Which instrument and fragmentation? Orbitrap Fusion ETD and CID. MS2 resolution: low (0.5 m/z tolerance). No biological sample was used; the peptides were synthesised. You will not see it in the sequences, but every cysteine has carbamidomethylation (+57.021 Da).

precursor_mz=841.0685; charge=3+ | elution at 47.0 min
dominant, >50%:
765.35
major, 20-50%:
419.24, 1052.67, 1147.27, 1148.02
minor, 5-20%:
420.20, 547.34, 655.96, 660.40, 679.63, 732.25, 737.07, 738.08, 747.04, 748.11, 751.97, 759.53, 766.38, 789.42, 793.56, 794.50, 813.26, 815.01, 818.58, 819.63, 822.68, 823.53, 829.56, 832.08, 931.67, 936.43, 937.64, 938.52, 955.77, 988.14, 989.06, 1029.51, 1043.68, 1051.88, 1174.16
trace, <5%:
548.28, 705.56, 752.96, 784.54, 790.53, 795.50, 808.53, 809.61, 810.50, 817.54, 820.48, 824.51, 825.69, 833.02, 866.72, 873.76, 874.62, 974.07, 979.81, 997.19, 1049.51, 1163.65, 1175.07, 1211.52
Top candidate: VEPGEQEHSFAFNIM[Oxidation]EIQPFR 0.99
Error: +3.7 ppm
Share of listed intensity explained: 47%
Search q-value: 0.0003
Peptide ends: one end was not made by the enzyme
Peak annotations: y3+ = 419.24 | y3+ 13C = 420.20 | y4+ = 547.34 | y4+ 13C = 548.28 | y10++ = 655.96 | y5+ = 660.40 | b13++ = 737.07 | y12++ or y19+++ = 765.35 | y6+ = 789.42 | y6+ 13C = 790.53 | b14++ = 793.56 | b16++ = 931.67 | y7+ = 936.43 | b17++ = 988.14 | y8+ = 1049.51 | b18++ = 1051.88 | y19++ = 1147.27 | y9+ = 1163.65 | b20++ = 1174.16